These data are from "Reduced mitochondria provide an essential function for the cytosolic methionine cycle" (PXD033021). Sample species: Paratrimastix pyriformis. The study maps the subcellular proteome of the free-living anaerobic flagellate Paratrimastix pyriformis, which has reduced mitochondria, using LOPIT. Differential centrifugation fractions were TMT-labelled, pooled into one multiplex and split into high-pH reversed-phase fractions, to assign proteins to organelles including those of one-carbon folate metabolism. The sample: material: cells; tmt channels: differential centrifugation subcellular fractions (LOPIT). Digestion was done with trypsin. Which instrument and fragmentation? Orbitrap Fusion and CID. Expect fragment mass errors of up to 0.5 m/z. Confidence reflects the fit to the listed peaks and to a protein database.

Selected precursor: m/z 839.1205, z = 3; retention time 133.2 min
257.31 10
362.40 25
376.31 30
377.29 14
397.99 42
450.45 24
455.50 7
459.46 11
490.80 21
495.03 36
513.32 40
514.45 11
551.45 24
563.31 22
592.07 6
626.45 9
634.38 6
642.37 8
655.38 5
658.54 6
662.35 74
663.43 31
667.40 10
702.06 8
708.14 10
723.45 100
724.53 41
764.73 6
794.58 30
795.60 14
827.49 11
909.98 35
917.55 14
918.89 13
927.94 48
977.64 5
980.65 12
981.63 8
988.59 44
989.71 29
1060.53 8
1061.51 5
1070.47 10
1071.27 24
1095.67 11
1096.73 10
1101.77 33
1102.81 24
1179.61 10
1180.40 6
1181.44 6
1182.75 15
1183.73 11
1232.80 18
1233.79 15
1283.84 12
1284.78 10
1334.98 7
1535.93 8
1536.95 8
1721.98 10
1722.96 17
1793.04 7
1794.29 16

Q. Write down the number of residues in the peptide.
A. Residues: 19.

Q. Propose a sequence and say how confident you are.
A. (+229.16)-FWVPSAALMTSDADAPIHK(+229.16) (confidence 0.99)

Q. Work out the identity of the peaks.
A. 257.31 (y2++), 362.40 (y4++), 376.31 (y1), 397.99 (y5++), 455.50 (y6++), 459.46 (b6++), 490.80 (y7++), 495.03 (b7++), 513.32 (y2), 514.45 (y2 M+1), 551.45 (b8++ or y14-H2O+++), 563.31 (b2), 592.07 (y9++), 626.45 (y3), 634.38 (a3), 642.37 (y10++), 658.54 (b10-H2O++), 662.35 (b3), 663.43 (b3 M+1), 667.40 (b10++), 702.06 (b11-H2O++), 708.14 (y11++), 723.45 (y4), 724.53 (y4 M+1), 764.73 (y12++), 794.58 (y5), 795.60 (y5 M+1), 917.55 (b6), 927.94 (y16++), 980.65 (y7), 981.63 (y7 M+1), 988.59 (b7), 989.71 (b7 M+1), 1070.47 (y18++ or b18++), 1095.67 (y8), 1101.77 (b8), 1102.81 (b8 M+1), 1182.75 (y9), 1183.73 (y9 M+1), 1232.80 (b9), 1233.79 (b9 M+1), 1283.84 (y10), 1284.78 (y10 M+1), 1535.93 (b12), 1536.95 (b12 M+1), 1721.98 (b14), 1793.04 (b15)